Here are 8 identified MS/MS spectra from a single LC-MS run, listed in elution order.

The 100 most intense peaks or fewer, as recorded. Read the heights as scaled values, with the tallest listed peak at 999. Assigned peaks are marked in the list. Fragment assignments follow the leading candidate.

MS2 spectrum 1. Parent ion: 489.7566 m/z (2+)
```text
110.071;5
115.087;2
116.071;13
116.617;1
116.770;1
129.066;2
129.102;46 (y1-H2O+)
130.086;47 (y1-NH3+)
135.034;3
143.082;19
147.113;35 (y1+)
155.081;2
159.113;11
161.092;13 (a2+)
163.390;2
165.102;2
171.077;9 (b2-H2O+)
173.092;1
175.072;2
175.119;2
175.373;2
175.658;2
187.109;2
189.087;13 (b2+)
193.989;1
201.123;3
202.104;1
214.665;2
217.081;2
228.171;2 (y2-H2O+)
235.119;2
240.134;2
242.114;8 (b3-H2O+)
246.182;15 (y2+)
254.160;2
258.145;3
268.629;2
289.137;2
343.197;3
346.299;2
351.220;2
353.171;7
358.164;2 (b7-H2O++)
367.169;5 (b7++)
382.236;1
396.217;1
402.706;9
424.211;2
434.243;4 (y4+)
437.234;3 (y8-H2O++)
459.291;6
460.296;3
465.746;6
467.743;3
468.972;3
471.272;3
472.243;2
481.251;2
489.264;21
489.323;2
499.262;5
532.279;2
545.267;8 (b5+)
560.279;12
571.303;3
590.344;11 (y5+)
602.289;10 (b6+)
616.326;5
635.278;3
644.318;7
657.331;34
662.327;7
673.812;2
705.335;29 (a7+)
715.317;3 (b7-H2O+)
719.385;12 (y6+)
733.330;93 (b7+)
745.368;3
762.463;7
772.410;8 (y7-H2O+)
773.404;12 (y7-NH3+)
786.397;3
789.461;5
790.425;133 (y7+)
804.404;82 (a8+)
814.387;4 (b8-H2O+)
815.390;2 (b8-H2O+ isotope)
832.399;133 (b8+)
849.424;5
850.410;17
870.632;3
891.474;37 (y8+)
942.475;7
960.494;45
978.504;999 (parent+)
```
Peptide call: STAERGMVK (confidence 99%)

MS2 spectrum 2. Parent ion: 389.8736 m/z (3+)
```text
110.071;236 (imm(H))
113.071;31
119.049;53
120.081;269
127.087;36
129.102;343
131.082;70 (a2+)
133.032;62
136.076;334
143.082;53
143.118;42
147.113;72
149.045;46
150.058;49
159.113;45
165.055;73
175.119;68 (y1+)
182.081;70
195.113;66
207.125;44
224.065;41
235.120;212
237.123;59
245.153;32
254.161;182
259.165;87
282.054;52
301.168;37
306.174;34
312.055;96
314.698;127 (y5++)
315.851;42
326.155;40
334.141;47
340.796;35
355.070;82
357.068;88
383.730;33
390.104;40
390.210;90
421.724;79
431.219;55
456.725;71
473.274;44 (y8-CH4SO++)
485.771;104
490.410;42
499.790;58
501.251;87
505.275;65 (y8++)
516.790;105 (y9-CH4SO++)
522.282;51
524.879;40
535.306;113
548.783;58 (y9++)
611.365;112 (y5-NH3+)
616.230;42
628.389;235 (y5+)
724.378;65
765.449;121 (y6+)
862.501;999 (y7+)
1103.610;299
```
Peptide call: ASM(ox)PHPLRSR (confidence 99%)

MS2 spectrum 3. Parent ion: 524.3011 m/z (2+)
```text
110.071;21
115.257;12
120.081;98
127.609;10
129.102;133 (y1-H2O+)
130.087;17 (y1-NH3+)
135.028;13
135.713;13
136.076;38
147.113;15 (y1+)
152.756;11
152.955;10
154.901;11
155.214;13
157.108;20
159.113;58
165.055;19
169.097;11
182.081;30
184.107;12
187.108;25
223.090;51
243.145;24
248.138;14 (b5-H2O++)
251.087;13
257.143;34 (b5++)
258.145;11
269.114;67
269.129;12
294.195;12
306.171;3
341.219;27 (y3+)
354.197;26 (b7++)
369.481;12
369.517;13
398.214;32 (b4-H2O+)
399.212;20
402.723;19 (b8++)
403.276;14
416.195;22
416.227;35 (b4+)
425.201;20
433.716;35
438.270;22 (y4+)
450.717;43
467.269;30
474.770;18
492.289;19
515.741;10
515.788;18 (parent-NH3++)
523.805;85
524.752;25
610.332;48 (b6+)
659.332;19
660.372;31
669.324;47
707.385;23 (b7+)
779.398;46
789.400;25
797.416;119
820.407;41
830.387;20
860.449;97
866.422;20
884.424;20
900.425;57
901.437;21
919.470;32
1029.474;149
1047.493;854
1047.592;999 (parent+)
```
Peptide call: RTASPPPPPK (confidence 90%)

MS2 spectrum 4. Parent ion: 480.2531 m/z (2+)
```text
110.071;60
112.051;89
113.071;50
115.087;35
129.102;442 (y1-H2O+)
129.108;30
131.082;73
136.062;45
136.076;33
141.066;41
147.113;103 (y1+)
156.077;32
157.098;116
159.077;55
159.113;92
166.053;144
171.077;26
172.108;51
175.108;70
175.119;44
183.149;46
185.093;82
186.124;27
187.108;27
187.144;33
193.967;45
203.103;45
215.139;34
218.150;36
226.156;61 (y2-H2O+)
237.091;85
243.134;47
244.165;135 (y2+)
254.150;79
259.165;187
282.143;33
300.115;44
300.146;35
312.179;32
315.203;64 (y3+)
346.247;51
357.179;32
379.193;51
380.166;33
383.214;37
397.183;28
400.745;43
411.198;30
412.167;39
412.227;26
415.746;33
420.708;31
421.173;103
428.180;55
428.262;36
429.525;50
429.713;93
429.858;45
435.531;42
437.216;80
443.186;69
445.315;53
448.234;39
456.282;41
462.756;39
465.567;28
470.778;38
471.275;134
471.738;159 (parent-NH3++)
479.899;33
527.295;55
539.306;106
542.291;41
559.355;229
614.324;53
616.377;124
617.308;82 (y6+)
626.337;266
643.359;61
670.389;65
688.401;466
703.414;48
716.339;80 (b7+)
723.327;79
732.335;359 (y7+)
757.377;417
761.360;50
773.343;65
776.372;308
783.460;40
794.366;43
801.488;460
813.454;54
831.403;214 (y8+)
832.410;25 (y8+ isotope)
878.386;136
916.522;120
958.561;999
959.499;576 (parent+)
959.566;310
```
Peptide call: KVDGMNAPK (confidence 90%)

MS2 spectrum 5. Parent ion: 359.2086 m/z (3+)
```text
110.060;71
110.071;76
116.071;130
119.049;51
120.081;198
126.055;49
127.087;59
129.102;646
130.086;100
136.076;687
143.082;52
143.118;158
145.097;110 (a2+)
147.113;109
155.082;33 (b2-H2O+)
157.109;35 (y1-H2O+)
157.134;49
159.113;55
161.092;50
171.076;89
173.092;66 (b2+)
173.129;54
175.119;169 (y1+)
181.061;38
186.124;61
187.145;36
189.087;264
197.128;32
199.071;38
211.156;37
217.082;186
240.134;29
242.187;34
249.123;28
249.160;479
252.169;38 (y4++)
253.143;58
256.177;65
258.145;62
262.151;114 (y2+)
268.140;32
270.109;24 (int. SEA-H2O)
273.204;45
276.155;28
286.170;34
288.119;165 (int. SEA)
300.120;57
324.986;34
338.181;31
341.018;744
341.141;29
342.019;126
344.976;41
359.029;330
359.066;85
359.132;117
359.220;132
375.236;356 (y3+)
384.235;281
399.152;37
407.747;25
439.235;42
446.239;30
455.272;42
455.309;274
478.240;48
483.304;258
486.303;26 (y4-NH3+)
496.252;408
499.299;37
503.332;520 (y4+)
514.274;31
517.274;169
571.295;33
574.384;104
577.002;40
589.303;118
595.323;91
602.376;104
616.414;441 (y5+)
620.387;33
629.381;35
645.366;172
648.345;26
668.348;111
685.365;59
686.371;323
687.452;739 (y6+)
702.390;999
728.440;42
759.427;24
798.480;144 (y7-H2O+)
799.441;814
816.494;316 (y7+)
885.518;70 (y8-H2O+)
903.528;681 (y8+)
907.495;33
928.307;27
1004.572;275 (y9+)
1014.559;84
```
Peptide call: ATSEALKISR (confidence 99%)

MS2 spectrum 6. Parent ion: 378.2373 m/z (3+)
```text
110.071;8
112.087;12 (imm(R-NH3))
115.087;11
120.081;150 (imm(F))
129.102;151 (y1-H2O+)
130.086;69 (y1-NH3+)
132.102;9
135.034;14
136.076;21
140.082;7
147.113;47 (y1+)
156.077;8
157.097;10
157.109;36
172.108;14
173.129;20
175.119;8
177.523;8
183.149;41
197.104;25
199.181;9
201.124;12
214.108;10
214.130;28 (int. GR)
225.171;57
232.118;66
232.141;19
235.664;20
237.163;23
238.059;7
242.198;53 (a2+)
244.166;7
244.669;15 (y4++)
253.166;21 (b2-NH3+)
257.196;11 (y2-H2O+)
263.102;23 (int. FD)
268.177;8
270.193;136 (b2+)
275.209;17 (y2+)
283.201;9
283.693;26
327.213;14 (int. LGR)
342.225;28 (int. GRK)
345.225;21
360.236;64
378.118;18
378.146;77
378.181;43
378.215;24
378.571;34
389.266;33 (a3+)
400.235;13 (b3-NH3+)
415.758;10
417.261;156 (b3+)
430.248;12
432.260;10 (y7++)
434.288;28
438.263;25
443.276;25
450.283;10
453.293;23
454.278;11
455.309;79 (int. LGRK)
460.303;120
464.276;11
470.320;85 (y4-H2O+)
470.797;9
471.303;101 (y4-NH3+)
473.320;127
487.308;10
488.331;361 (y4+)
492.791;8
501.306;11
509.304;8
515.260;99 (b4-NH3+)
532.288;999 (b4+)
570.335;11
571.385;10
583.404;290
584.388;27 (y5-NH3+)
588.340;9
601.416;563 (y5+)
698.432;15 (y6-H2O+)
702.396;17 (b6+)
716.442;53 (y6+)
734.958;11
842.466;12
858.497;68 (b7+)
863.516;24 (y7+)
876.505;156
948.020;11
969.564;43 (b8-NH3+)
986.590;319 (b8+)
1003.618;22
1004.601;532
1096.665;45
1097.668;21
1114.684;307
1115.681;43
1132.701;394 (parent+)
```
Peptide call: RIFDLGRKK (confidence 99%)

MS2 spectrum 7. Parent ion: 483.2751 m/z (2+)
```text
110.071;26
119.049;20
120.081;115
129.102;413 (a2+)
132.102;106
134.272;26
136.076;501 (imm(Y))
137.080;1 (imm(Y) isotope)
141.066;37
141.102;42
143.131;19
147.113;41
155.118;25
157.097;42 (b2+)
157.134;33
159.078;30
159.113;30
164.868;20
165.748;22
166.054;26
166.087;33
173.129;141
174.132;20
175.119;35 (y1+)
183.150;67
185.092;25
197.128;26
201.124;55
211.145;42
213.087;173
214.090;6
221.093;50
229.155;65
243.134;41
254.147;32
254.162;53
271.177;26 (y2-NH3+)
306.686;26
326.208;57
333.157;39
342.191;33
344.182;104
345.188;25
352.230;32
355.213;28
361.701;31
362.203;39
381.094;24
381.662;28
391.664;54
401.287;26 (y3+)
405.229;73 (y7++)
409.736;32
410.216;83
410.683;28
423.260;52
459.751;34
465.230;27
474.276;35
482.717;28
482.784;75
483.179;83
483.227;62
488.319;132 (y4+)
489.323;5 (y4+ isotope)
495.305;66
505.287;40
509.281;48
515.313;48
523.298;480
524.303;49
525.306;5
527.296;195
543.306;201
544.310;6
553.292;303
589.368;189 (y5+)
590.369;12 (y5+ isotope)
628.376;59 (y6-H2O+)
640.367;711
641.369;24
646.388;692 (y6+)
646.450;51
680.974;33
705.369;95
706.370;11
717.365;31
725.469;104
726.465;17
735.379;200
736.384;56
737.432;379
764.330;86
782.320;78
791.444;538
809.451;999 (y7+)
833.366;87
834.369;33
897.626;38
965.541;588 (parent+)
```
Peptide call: GVYGTSLLR (confidence 99%)

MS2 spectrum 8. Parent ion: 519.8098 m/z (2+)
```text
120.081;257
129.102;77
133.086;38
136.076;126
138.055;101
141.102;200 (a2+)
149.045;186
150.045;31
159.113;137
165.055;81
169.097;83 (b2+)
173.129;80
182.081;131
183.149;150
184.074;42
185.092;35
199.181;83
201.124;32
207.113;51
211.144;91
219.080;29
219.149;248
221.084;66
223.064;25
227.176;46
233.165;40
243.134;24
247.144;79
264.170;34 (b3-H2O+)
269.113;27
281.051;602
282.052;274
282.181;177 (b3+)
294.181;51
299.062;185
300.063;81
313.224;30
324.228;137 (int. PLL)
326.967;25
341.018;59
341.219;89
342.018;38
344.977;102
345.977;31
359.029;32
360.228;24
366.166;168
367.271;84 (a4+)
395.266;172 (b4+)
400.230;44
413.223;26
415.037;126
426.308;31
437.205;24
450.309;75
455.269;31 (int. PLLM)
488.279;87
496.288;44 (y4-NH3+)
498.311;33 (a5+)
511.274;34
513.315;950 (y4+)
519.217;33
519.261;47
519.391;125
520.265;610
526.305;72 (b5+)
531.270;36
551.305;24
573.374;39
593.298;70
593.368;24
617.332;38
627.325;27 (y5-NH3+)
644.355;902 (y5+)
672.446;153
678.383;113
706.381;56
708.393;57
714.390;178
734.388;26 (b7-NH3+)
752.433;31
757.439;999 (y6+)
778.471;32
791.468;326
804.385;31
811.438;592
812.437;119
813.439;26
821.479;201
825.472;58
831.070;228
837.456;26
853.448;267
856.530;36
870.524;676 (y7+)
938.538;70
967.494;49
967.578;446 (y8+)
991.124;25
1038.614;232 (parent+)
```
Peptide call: APLLMPQRL (confidence 99%)

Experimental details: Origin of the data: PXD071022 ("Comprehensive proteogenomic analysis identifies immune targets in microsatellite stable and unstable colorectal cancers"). Sample: Homo sapiens. Was there a digestion step? No, the peptides were measured without protease treatment. The instrument was Orbitrap Ascend.